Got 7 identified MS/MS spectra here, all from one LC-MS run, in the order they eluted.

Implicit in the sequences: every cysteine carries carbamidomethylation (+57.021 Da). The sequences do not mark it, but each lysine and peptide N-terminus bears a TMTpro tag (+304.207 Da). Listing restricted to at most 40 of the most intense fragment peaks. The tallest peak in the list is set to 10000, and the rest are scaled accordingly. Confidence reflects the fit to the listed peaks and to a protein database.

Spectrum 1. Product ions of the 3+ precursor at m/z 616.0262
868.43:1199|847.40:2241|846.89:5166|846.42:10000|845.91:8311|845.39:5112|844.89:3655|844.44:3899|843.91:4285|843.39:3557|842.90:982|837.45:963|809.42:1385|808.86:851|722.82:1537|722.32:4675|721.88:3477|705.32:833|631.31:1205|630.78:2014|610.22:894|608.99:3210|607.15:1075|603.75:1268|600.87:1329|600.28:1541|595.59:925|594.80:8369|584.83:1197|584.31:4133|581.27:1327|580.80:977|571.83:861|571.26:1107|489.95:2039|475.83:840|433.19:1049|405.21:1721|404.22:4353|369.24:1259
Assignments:
- y3+, 404.22
- y6+, 705.32
- y7+, 868.43
- b1++, 369.24
- b3++, 489.95
- b7++, 722.32
What it could be:
1) KQIYSVDQTR	fairly confident, 90%
Molecular formula: C69[13C]14H138N18[15N]4O24 | Theoretical neutral mass: 1845.0605 Da | Explained intensity: 14%

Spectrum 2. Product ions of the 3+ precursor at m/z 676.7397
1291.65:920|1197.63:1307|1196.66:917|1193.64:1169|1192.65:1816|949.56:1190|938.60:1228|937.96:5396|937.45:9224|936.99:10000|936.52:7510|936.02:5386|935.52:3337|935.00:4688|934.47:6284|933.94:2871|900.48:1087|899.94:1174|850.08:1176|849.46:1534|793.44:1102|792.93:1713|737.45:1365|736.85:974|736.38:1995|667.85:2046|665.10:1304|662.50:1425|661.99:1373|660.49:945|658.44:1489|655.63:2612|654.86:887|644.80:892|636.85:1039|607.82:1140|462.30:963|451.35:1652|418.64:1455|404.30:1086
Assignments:
- y10+, 1192.65
- y11+, 1291.65
- b3++, 462.30
- b5++, 607.82
- b7++, 736.38
- b8++, 792.93
- b9++, 849.46
- b5-H2O+, 1196.66
- b5-NH3+, 1197.63
- y10+ iso1, 1193.64
What it could be:
1) KVSYQEQIIVGR	fairly confident, 90%
Molecular formula: C79[13C]14H156N20[15N]4O25 | Theoretical neutral mass: 2027.2025 Da | Explained intensity: 14%

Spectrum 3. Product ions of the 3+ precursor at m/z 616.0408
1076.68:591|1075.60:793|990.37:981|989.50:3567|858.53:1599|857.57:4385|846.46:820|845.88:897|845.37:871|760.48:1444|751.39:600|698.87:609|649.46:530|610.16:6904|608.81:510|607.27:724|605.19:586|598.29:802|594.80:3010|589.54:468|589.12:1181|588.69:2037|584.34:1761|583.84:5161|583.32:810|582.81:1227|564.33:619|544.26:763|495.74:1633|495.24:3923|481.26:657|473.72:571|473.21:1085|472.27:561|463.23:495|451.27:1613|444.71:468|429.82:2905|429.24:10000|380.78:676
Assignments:
- y1+, 451.27
- y2+, 564.33
- y4+, 760.48
- y4++, 380.78
- y5+, 857.57
- y5++, 429.24
- b4+, 751.39
- b5++, 444.71
- b6+, 989.50
- b6++, 495.24
- b8-H2O++, 583.32
- parent-H2O+++, 610.16
- y5+ iso1, 858.53
- b6+ iso1, 990.37
What it could be:
1) SLVM(ox)HTPPVLK	confident, 99%
Molecular formula: C72[13C]14H146N16[15N]4O21S | Theoretical neutral mass: 1845.1043 Da | Explained intensity: 55%

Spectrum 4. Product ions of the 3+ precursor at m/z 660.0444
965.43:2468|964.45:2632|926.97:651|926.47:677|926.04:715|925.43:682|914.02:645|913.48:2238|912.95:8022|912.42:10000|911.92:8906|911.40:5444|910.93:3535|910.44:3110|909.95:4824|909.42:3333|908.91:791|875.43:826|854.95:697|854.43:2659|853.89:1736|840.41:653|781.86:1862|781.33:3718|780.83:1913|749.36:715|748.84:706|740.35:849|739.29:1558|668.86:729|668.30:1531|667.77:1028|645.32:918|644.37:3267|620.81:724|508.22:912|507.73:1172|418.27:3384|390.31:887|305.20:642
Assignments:
- y6+, 739.29
- y8+, 964.45
- y11++, 668.30
- y13++, 781.33
- b1+, 418.27
- b3+, 644.37
- b6++, 507.73
- b8++, 620.81
- b10++, 749.36
- b12++, 854.43
- b5-H2O+, 840.41
- a1+, 390.31
- b3+ iso1, 645.32
- y6+ iso1, 740.35
What it could be:
1) LPELTRPQPCPLPR	confident, 99%
Molecular formula: C82[13C]7H149N23[15N]2O23S | Theoretical neutral mass: 1977.1154 Da | Explained intensity: 27%

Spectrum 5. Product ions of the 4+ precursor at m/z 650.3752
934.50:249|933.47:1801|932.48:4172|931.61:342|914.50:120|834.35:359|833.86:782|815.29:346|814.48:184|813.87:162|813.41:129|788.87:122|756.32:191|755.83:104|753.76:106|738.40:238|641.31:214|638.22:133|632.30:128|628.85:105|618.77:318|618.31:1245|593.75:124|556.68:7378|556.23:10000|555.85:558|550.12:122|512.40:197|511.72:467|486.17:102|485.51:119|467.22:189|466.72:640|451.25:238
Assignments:
- y1+, 451.25
- y3+, 738.40
- y5+, 932.48
- y5++, 466.72
- b6++, 511.72
- b9++, 833.86
- b9+++, 556.23
- y5+ iso1, 933.47
What it could be:
1) FREGIDKPDPPTWK	fairly confident, 90%
Molecular formula: C102[13C]21H191N23[15N]6O31 | Theoretical neutral mass: 2597.4787 Da | Explained intensity: 58%

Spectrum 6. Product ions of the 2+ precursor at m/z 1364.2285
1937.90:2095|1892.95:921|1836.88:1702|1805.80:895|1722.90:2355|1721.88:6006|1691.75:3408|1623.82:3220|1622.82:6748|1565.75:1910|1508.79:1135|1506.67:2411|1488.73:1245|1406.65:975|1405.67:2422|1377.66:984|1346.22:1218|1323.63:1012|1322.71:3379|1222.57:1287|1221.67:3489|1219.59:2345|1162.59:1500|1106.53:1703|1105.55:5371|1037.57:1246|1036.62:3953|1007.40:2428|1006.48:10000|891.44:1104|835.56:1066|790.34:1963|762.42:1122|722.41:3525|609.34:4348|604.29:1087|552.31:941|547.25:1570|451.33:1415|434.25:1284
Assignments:
- y1+, 451.33
- y2+, 552.31
- y3+, 609.34
- y4+, 722.41
- y5+, 835.56
- y8+, 1036.62
- y10+, 1221.67
- y11+, 1322.71
- y12+, 1508.79
- y13+, 1565.75
- y14+, 1622.82
- y15+, 1721.88
- y16+, 1836.88
- y17+, 1937.90
- b1+, 434.25
- b2+, 547.25
- b3+, 604.29
- b4+, 790.34
- b5+, 891.44
- b6+, 1006.48
- b7+, 1105.55
- b8+, 1162.59
- b9+, 1219.59
- b10+, 1405.67
- b11+, 1506.67
- b13+, 1691.75
- b15+, 1805.80
- b16+, 1892.95
- b11-H2O+, 1488.73
- a4+, 762.42
- a10+, 1377.66
- b6+ iso1, 1007.40
- y8+ iso1, 1037.57
- b7+ iso1, 1106.53
- y10+ iso1, 1222.57
- y11+ iso1, 1323.63
- b10+ iso1, 1406.65
- y14+ iso1, 1623.82
- y15+ iso1, 1722.90
What it could be:
1) EIGWTDVGGWTGQGGSILGTK	confident, 99%
Molecular formula: C110[13C]14H193N27[15N]4O37 | Theoretical neutral mass: 2726.4525 Da | Explained intensity: 99%

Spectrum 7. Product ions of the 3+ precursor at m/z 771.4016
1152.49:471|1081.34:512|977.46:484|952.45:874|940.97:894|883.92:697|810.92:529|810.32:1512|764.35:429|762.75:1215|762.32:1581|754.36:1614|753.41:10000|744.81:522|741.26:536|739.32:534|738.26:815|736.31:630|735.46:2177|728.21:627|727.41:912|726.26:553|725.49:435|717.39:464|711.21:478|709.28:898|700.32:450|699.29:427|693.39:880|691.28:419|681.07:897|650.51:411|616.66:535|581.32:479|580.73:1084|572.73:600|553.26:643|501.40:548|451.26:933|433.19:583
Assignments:
- y3+, 433.19
- y5+, 693.39
- y6+, 764.35
- y8+, 952.45
- y9+, 1081.34
- y10+, 1152.49
- b10++, 681.07
- b11++, 709.28
- b13++, 810.32
- b14++, 883.92
- b15++, 940.97
What it could be:
1) LLDMAAQIAEGMAFIEER	fairly confident, 90%
Molecular formula: C95[13C]7H167N23[15N]2O31S2 | Theoretical neutral mass: 2311.1877 Da | Explained intensity: 22%

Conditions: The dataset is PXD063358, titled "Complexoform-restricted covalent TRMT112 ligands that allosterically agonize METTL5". Sample: Homo sapiens. The sample: strain: Ramos; material: cells; extract: streptavidin enrichment of probe-labelled proteins (protein-directed ABPP); method: TMT multiplex, MS3, Orbitrap; multiplexed conditions: DMSO or competitors FWG-1A, FWG-1B, FWG-2A, FWG-2B (50 µM, 3 h) followed by alkyne probes FWG-3A, FWG-3B, FWG-4A, FWG-4B (10 µM, 1 h); fraction: 09. The protein sample was treated with trypsin for digestion. Fragmentation technique: CID. Fragment m/z values are accurate only to about 0.5.